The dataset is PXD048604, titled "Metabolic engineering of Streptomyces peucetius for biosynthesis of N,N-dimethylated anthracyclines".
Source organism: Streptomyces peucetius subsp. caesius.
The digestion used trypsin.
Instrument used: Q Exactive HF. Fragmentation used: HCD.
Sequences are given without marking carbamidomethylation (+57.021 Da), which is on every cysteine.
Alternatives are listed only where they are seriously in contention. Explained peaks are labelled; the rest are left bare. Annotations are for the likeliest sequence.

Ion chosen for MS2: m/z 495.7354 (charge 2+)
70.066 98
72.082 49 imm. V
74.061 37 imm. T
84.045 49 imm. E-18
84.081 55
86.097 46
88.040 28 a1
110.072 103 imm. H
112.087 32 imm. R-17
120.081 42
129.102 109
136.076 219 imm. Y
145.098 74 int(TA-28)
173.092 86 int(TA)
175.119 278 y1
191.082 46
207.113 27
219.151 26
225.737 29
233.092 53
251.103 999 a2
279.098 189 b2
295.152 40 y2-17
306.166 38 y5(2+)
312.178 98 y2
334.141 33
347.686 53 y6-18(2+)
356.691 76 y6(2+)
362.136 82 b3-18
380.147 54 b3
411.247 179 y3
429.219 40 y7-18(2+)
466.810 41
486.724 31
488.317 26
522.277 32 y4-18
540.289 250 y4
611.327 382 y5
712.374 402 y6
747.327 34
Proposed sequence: DYTAEVHR (prob. 0.99)
Chemical formula: C42H63N13O15
Matched intensity: 85%
Bonds covered: 6 of 7
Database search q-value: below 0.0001
Precursor neutral mass: 989.456 Da
Stretches of unproven order: D1-Y2